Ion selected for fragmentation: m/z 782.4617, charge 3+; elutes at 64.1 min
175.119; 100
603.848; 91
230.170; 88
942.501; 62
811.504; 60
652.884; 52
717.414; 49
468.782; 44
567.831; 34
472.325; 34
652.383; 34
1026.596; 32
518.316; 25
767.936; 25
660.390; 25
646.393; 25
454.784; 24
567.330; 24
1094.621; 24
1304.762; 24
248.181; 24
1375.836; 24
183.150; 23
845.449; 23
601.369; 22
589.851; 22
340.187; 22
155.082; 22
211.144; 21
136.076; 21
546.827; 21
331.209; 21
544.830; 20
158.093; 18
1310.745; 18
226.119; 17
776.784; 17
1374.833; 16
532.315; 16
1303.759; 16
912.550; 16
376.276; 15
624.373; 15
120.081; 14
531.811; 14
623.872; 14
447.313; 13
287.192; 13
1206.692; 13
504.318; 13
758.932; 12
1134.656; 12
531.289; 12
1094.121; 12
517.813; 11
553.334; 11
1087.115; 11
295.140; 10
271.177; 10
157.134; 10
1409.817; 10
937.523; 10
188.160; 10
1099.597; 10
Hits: {"(tmt)-GYK(tmt)EVGNINTPLELAIR": "99%"}
Mods: a TMT 6/10/11-plex tag on the N-terminus and a TMT 6/10/11-plex tag on K3; Formula: C100[13C]8H179N25[15N]2O30; Cleavages seen: 11 of 16; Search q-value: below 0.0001; Source protein: Probable phosphoketolase (Synpcc7942_2080, Q31LF9); Residues: 722-738; Species: Synechococcus elongatus; Measured neutral mass: 2344.363 Da; Stretches of unproven order: Y2-E4, P11-L12, L14-I16
Annotated peaks:
| m/z | ion |
|---|---|
| 175.119 | y1 +R |
| 472.325 | y4 +LAI |
| 601.369 | y5 +E |
| 811.504 | y7 +PL |
| 912.550 | y8 +T |
| 1026.596 | y9 +N |
| 1310.745 | y12 +GNI |
| 1409.817 | y13 +V |
| 287.192 | b1 +(tmt)-G |
| 468.782 | b4^2 +YK(tmt)E |
| 518.316 | b5^2 +V |
| 546.827 | b6^2 +G |
| 1206.692 | b7 +N |
| 603.848 | b7^2 |
| 660.390 | b8^2 +I |
| 717.414 | b9^2 +N |
| 767.936 | b10^2 +T |
| 937.523 | b13^2 +PLE |
| 158.093 | y1-NH3 |
| 271.177 | y2-NH3 |
| 758.932 | b10-H2O^2 |
| 776.784 | prec-NH3^3 |
| 183.150 | int PL-CO |
| 211.144 | int PL |
| 340.187 | int PLE |
| 136.076 | immonium Y |
| 230.170 | tag ion |

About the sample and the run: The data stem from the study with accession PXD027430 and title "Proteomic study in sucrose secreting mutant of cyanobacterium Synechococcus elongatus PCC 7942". The sample derives from Synechococcus elongatus PCC 7942 = FACHB-805. Experimental condition: strain: PCC 7942. The enzyme used for digestion was trypsin. Analysis was carried out on Q Exactive HF.